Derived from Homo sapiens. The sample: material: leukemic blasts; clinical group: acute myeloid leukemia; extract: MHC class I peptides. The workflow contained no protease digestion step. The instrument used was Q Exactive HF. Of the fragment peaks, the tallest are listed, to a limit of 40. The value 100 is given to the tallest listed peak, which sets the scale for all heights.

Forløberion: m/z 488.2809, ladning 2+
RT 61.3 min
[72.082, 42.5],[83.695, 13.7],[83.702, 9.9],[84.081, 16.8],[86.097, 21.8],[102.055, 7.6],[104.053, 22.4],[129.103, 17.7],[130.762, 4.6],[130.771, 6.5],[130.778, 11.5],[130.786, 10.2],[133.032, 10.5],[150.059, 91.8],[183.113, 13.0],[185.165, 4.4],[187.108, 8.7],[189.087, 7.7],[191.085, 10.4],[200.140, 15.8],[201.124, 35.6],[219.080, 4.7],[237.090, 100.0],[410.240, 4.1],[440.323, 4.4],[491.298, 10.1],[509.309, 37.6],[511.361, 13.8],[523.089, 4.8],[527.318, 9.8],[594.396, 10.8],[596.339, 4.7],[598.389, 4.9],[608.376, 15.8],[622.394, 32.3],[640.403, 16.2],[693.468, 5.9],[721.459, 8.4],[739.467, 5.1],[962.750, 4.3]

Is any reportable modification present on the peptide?
Modifications to report: none.

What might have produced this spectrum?
EVAKVIVSM - 0.99

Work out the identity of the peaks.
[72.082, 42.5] [immonium V],[83.695, 13.7] [unknown],[83.702, 9.9] [unknown],[84.081, 16.8] [immonium K-NH3],[86.097, 21.8] [immonium L/I],[102.055, 7.6] [a1],[104.053, 22.4] [immonium M],[129.103, 17.7] [unknown],[130.762, 4.6] [unknown],[130.771, 6.5] [unknown],[130.778, 11.5] [unknown],[130.786, 10.2] [unknown],[133.032, 10.5] [unknown],[150.059, 91.8] [y1],[183.113, 13.0] [unknown],[185.165, 4.4] [unknown],[187.108, 8.7] [int. VS],[189.087, 7.7] [unknown],[191.085, 10.4] [unknown],[200.140, 15.8] [int. AK],[201.124, 35.6] [a2],[219.080, 4.7] [y2-H2O],[237.090, 100.0] [y2],[410.240, 4.1] [b4-H2O],[440.323, 4.4] [int. KVIV],[491.298, 10.1] [unknown],[509.309, 37.6] [b5-H2O],[511.361, 13.8] [unknown],[523.089, 4.8] [unknown],[527.318, 9.8] [b5],[594.396, 10.8] [unknown],[596.339, 4.7] [unknown],[598.389, 4.9] [unknown],[608.376, 15.8] [unknown],[622.394, 32.3] [b6-H2O],[640.403, 16.2] [b6],[693.468, 5.9] [unknown],[721.459, 8.4] [b7-H2O],[739.467, 5.1] [b7],[962.750, 4.3] [unknown]

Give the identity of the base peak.
The signal at m/z 237.090 corresponds to y2, namely the last 2 residues (SM), charge 1+.

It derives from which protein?
A-kinase anchor protein 9 (AKAP9, Q99996), residues 1443 to 1451.